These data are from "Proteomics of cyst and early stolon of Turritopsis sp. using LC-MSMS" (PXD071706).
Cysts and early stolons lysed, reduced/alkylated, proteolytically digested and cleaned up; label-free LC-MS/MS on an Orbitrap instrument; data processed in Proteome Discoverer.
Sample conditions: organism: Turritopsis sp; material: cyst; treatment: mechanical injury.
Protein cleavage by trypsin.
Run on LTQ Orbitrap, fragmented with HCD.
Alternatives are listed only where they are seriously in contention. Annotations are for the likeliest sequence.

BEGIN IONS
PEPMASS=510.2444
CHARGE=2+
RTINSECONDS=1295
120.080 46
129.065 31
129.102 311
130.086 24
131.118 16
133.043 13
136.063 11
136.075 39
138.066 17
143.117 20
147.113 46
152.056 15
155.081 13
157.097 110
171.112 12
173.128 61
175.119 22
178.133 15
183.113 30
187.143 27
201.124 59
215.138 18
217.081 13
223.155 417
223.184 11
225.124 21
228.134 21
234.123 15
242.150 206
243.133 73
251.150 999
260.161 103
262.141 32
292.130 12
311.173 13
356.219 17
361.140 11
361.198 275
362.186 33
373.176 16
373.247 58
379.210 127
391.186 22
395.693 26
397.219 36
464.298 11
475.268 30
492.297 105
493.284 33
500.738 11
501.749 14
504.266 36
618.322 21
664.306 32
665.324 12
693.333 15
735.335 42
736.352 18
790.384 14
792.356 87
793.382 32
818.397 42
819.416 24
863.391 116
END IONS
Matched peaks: [(129.102, "a2"), (863.391, "y8"), (157.097, "b2"), (792.356, "y7"), (147.113, "y1"), (735.335, "y6"), (504.266, "y4"), (262.141, "y2"), (130.086, "y1-17"), (391.186, "y3"), (228.134, "b3"), (373.176, "y3-18"), (133.043, "imm C(cam)")]
Matches: {"GVAGAC[+57.0215]LEDK": "99%"}
Modified residues: carbamidomethylation on C6
Elemental formula: C41H70N12O16S
Calculated monoisotopic mass: 1018.4753 Da
Mass error: -1.1 ppm
Explained intensity: 21%
Bonds covered: 7 of 9
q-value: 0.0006
Observed mass: 1018.474 Da